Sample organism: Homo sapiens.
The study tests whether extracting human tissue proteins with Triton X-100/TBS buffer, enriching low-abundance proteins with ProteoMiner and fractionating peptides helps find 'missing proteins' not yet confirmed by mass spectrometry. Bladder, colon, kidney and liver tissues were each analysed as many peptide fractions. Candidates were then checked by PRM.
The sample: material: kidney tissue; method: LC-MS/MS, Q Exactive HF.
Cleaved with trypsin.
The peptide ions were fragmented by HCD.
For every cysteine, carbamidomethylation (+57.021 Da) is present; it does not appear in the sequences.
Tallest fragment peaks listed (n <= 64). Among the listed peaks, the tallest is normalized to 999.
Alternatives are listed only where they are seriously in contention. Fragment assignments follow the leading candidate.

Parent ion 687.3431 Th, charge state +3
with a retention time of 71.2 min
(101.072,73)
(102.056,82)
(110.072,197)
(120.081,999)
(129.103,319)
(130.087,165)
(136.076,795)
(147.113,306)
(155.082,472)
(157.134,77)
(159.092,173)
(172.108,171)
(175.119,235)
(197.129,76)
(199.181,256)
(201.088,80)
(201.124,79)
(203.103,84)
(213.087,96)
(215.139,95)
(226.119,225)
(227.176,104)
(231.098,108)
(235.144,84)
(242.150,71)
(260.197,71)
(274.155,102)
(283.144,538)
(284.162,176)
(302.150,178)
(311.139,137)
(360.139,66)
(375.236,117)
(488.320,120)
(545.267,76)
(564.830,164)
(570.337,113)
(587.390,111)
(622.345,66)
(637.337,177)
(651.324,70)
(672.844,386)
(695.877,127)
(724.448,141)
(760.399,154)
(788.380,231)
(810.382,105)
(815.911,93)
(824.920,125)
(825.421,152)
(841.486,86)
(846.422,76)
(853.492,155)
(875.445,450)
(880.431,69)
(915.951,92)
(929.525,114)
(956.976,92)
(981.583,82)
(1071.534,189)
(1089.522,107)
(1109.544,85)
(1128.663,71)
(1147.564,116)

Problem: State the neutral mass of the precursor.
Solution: Mass (neutral) 2059.007 Da, computed as (m/z − 1.00728) × 3.

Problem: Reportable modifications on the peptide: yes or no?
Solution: No, none to report.

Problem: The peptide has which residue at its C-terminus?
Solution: That is arginine (R).

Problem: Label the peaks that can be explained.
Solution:
m/z 120.08: imm(F)
m/z 136.08: imm(Y)
m/z 283.14: a2
m/z 875.45: y14++
m/z 175.12: y1
m/z 110.07: imm(H)
m/z 564.83: y9++
m/z 853.49: y7
m/z 760.40: y12++
m/z 825.42: y13++ iso1
m/z 724.45: y6
m/z 311.14: b2
m/z 695.88: y11++
m/z 824.92: y13++
m/z 488.32: y4
m/z 375.24: y3
m/z 587.39: y5
m/z 231.10: internal TE
m/z 213.09: internal TE-H2O
m/z 815.91: y13-H2O++
m/z 956.98: y15++
m/z 203.10: internal TE-CO
m/z 102.06: imm(E)
m/z 981.58: y8
m/z 201.12: internal IS
m/z 1128.66: y9
m/z 622.35: y10++
m/z 360.14: internal TEE

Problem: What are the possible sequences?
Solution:
#1 FYTEEFDFKEHVISIR 99%

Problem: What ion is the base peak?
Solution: Ion imm(F) is the peak at m/z 120.081: the immonium ion of phenylalanine.

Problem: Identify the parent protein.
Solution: Terminal uridylyltransferase 7 (TUT7, Q5VYS8), residues 1244 to 1259.

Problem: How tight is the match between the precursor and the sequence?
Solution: Theoretical m/z = 687.3423, thus error = +1.2 ppm.